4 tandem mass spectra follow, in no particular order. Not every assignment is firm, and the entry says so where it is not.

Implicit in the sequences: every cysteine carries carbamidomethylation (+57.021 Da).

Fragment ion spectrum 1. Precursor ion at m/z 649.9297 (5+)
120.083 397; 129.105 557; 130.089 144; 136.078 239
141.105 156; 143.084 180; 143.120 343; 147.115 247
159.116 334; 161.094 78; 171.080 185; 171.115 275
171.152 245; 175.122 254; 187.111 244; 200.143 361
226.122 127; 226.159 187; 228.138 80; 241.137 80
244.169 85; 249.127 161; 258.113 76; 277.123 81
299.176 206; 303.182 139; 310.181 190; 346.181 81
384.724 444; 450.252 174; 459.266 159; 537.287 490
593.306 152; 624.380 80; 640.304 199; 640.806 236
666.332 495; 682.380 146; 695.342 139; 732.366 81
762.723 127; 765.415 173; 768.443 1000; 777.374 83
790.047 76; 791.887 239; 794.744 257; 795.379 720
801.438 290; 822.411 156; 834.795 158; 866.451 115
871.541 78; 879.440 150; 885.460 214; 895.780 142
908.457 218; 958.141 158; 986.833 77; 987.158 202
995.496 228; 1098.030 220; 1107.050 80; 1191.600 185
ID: KEVVIFGAASELFTKKN[Deamidated]INCSIEESFQR 0.45; else KEVVIFGAASELFTKKNINCSIEESFQR selected as M+1 0.25; else KEVVIFGAASELFTKKNIN[Deamidated]CSIEESFQR 0.20
Assignments for the leading candidate:
120.083 397 [immonium F]; 129.105 557 [unassigned]; 130.089 144 [unassigned]; 136.078 239 [unassigned]
141.105 156 [unassigned]; 143.084 180 [unassigned]; 143.120 343 [unassigned]; 147.115 247 [unassigned]
159.116 334 [unassigned]; 161.094 78 [unassigned]; 171.080 185 [unassigned]; 171.115 275 [unassigned]
171.152 245 [unassigned]; 175.122 254 [y1+]; 187.111 244 [unassigned]; 200.143 361 [unassigned]
226.122 127 [unassigned]; 226.159 187 [unassigned]; 228.138 80 [unassigned]; 241.137 80 [unassigned]
244.169 85 [unassigned]; 249.127 161 [unassigned]; 258.113 76 [unassigned]; 277.123 81 [unassigned]
299.176 206 [unassigned]; 303.182 139 [y2+]; 310.181 190 [unassigned]; 346.181 81 [unassigned]
384.724 444 [unassigned]; 450.252 174 [y3+]; 459.266 159 [unassigned]; 537.287 490 [y4+]
593.306 152 [unassigned]; 624.380 80 [unassigned]; 640.304 199 [unassigned]; 640.806 236 [unassigned]
666.332 495 [y5+]; 682.380 146 [unassigned]; 695.342 139 [unassigned]; 732.366 81 [unassigned]
762.723 127 [unassigned]; 765.415 173 [unassigned]; 768.443 1000 [unassigned]; 777.374 83 [unassigned]
790.047 76 [unassigned]; 791.887 239 [unassigned]; 794.744 257 [unassigned]; 795.379 720 [y6+]
801.438 290 [unassigned]; 822.411 156 [unassigned]; 834.795 158 [unassigned]; 866.451 115 [unassigned]
871.541 78 [unassigned]; 879.440 150 [unassigned]; 885.460 214 [unassigned]; 895.780 142 [unassigned]
908.457 218 [y7+]; 958.141 158 [unassigned]; 986.833 77 [unassigned]; 987.158 202 [unassigned]
995.496 228 [y8+]; 1098.030 220 [unassigned]; 1107.050 80 [unassigned]; 1191.600 185 [unassigned]

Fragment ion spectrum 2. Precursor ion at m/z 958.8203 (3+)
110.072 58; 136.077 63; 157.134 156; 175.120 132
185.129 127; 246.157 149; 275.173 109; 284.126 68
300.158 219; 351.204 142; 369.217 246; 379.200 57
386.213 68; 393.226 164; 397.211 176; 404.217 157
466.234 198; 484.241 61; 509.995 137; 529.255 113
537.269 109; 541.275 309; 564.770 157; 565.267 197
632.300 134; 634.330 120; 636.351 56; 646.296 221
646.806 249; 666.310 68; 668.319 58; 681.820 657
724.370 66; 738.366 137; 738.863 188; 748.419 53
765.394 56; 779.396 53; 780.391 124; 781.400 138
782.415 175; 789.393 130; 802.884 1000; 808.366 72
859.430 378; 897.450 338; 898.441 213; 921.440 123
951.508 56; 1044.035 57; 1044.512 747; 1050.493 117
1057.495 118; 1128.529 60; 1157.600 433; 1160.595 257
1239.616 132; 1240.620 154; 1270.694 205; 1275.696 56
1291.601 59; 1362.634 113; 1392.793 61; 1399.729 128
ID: [Gln->pyro-Glu]-QATISAPHMHAYALELLFDQLHEGAK 0.99
Assignments:
110.072 58 [immonium H]; 136.077 63 [immonium Y]; 157.134 156 [internal-AL-CO]; 175.120 132 [unassigned]
185.129 127 [internal-AL]; 246.157 149 [unassigned]; 275.173 109 [y3+]; 284.126 68 [b3+]
300.158 219 [unassigned]; 351.204 142 [unassigned]; 369.217 246 [a4+]; 379.200 57 [b4-H2O+]
386.213 68 [unassigned]; 393.226 164 [unassigned]; 397.211 176 [b4+]; 404.217 157 [y4+]
466.234 198 [b5-H2O+]; 484.241 61 [b5+]; 509.995 137 [unassigned]; 529.255 113 [b10++]
537.269 109 [b6-H2O+]; 541.275 309 [y5+]; 564.770 157 [b11++]; 565.267 197 [b11++ isotope]
632.300 134 [unassigned]; 634.330 120 [b7-H2O+]; 636.351 56 [y6-H2O+]; 646.296 221 [b12++]
646.806 249 [unassigned]; 666.310 68 [unassigned]; 668.319 58 [unassigned]; 681.820 657 [b13++]
724.370 66 [unassigned]; 738.366 137 [b14++]; 738.863 188 [b14++ isotope]; 748.419 53 [unassigned]
765.394 56 [y7-NH3+]; 779.396 53 [unassigned]; 780.391 124 [unassigned]; 781.400 138 [unassigned]
782.415 175 [y7+]; 789.393 130 [b8+]; 802.884 1000 [b15++]; 808.366 72 [unassigned]
859.430 378 [b16++]; 897.450 338 [y8+]; 898.441 213 [unassigned]; 921.440 123 [unassigned]
951.508 56 [unassigned]; 1044.035 57 [unassigned]; 1044.512 747 [y9+]; 1050.493 117 [unassigned]
1057.495 118 [b10+]; 1128.529 60 [b11+]; 1157.600 433 [y10+]; 1160.595 257 [y20++]
1239.616 132 [y22++]; 1240.620 154 [unassigned]; 1270.694 205 [y11+]; 1275.696 56 [unassigned]
1291.601 59 [b12+]; 1362.634 113 [b13+]; 1392.793 61 [unassigned]; 1399.729 128 [y12+]

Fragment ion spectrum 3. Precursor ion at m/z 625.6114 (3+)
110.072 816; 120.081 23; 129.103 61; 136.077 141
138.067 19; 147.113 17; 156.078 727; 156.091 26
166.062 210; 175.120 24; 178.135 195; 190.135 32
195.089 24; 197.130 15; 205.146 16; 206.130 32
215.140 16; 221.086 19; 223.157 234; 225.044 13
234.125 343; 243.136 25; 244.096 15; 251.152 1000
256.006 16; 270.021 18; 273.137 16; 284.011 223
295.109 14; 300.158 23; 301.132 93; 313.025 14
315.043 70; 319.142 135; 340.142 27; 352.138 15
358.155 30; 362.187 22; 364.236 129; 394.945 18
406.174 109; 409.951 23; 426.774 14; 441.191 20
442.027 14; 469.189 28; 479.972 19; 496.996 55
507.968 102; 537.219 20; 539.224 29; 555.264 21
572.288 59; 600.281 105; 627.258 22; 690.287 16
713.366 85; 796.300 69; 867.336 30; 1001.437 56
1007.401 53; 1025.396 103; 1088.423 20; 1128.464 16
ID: LHLEGYHGTAGDSMSYH 0.99
Assignments:
110.072 816 [immonium H]; 120.081 23 [unassigned]; 129.103 61 [unassigned]; 136.077 141 [immonium Y]
138.067 19 [y1-H2O+]; 147.113 17 [unassigned]; 156.078 727 [y1+]; 156.091 26 [unassigned]
166.062 210 [unassigned]; 175.120 24 [unassigned]; 178.135 195 [unassigned]; 190.135 32 [unassigned]
195.089 24 [internal-HG]; 197.130 15 [unassigned]; 205.146 16 [unassigned]; 206.130 32 [unassigned]
215.140 16 [internal-LE-CO]; 221.086 19 [unassigned]; 223.157 234 [a2+]; 225.044 13 [unassigned]
234.125 343 [unassigned]; 243.136 25 [internal-LE]; 244.096 15 [internal-AGD]; 251.152 1000 [b2+]
256.006 16 [unassigned]; 270.021 18 [unassigned]; 273.137 16 [unassigned]; 284.011 223 [unassigned]
295.109 14 [unassigned]; 300.158 23 [internal-LEG]; 301.132 93 [y2-H2O+]; 313.025 14 [unassigned]
315.043 70 [unassigned]; 319.142 135 [y2+]; 340.142 27 [unassigned]; 352.138 15 [unassigned]
358.155 30 [internal-GYH]; 362.187 22 [unassigned]; 364.236 129 [b3+]; 394.945 18 [unassigned]
406.174 109 [y3+]; 409.951 23 [unassigned]; 426.774 14 [unassigned]; 441.191 20 [unassigned]
442.027 14 [unassigned]; 469.189 28 [unassigned]; 479.972 19 [unassigned]; 496.996 55 [unassigned]
507.968 102 [unassigned]; 537.219 20 [y4+]; 539.224 29 [unassigned]; 555.264 21 [unassigned]
572.288 59 [unassigned]; 600.281 105 [unassigned]; 627.258 22 [unassigned]; 690.287 16 [unassigned]
713.366 85 [b6+]; 796.300 69 [y7+]; 867.336 30 [y8+]; 1001.437 56 [unassigned]
1007.401 53 [y10-H2O+]; 1025.396 103 [y10+]; 1088.423 20 [unassigned]; 1128.464 16 [unassigned]

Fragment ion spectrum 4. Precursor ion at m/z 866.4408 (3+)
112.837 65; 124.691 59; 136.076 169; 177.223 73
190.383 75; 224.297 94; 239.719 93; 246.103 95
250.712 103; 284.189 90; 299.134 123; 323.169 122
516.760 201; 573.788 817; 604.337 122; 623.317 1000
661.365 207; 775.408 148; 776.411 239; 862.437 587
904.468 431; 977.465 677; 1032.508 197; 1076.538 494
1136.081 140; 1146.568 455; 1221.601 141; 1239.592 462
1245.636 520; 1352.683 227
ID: [Acetyl]-AANVAHGLQQNVLYVDSNGGLTASR 0.99
Assignments:
112.837 65 [unassigned]; 124.691 59 [unassigned]; 136.076 169 [immonium Y]; 177.223 73 [unassigned]
190.383 75 [unassigned]; 224.297 94 [unassigned]; 239.719 93 [unassigned]; 246.103 95 [unassigned]
250.712 103 [unassigned]; 284.189 90 [unassigned]; 299.134 123 [b3+]; 323.169 122 [unassigned]
516.760 201 [b10++]; 573.788 817 [b11++]; 604.337 122 [y6+]; 623.317 1000 [b12++]
661.365 207 [y7+]; 775.408 148 [y8+]; 776.411 239 [b8+]; 862.437 587 [y9+]
904.468 431 [b9+]; 977.465 677 [y10+]; 1032.508 197 [b10+]; 1076.538 494 [y11+]
1136.081 140 [unassigned]; 1146.568 455 [b11+]; 1221.601 141 [y12-H2O+]; 1239.592 462 [y12+]
1245.636 520 [b12+]; 1352.683 227 [y13+]

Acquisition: Taxon: Homo sapiens. Fragmentation method: HCD.